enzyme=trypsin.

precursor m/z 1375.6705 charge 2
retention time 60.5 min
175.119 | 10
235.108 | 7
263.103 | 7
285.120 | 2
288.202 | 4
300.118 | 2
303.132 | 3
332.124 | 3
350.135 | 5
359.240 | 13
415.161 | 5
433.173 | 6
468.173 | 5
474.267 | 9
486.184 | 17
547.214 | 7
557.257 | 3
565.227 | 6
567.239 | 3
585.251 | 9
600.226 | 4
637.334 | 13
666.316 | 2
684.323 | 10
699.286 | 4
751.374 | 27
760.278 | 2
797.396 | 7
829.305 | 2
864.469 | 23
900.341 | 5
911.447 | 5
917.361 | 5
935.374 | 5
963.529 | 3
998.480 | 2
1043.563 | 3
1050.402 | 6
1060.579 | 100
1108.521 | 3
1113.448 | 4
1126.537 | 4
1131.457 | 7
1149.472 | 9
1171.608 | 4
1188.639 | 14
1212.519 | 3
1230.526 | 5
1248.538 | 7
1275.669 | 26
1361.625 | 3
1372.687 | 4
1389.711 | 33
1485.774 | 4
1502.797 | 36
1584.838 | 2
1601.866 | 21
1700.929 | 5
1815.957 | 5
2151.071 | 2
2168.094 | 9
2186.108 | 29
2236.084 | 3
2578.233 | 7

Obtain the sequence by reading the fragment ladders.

The precursor sits at m/z 1375.6705 with charge 2+, so the neutral mass is 2749.326 Da.

The y series is read from the C-terminus and starts from water plus a proton (19.018):
y1 175.119: +156.101 = R
y2 288.202: +113.083 = L/I
y3 359.240: +71.038 = A
y4 474.267: +115.027 = D
y5 637.334: +163.067 = Y
y6 751.374: +114.040 = N
y8 963.529: +212.155 = tentatively L/I + V, order unknown
y9 1060.579: +97.050 = P
y10 1188.639: +128.060 = Q
y11 1275.669: +87.030 = S
y12 1389.711: +114.042 = N
y13 1502.797: +113.086 = L/I
y14 1601.866: +99.069 = V
y15 1700.929: +99.063 = V
y16 1815.957: +115.028 = D
y ion 2186.108: +370.151 = a gap (residues unknown)
Gap from the last y ion to MH+: 564.23 = a gap (residues unknown)

From a start of one proton (1.007), the b ions read from the N-terminal end:
b2 263.103: +262.096 = tentatively D + F, or M + M, order unknown
b3 350.135: +87.032 = S
b5 565.227: +215.092 = tentatively N + T, or Q + S, order unknown
b ion 935.374: +370.147 = a gap (residues unknown)
b ion 1050.402: +115.028 = D
b ion 1149.472: +99.070 = V
b ion 1248.538: +99.066 = V
b ion 1361.625: +113.087 = L/I

Partial sequence: <262.096>S<215.092><370.147>DVVLNSQP<212.155>NYDALR. L = Leu or Ile.

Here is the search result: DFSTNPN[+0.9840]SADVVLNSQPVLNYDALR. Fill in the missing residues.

- DF: calculated 262.095, observed 262.096
- TN: calculated 215.091, observed 215.092
- PN[+0.9840]SA: calculated 370.149, observed 370.147
- VL: calculated 212.152, observed 212.155
Calculated mass 2749.320 Da; observed 2749.326 Da.

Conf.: good, 95%
Fragment assignments: y1+ = 175.119, y2+ = 288.202, y3+ = 359.240, y4+ = 474.267, y5+ = 637.334, y6+ = 751.374, y8+ = 963.529, y9+ = 1060.579, y10+ = 1188.639, y11+ = 1275.669, y12+ = 1389.711, y13+ = 1502.797, y14+ = 1601.866, y15+ = 1700.929, y16+ = 1815.957, y20+ = 2186.108, b2+ = 263.103, b3+ = 350.135, b5+ = 565.227, b9+ = 935.374, b10+ = 1050.402, b11+ = 1149.472, b12+ = 1248.538, b13+ = 1361.625, y10-NH3+ = 1171.608, y12-NH3+ = 1372.687, y13-NH3+ = 1485.774, y14-NH3+ = 1584.838, y20-H2O+ = 2168.094, b3-H2O+ = 332.124, b4-H2O+ = 433.173, b5-H2O+ = 547.214, b7-NH3+ = 760.278, b9-H2O+ = 917.361, b11-H2O+ = 1131.457, b12-H2O+ = 1230.526, a2+ = 235.108, int(STN-H2O) = 285.120, int(PN[+0.9840]S) = 300.118, int(STN) = 303.132, int(PN[+0.9840]SAD) = 486.184, int(PN[+0.9840]SADV) = 585.251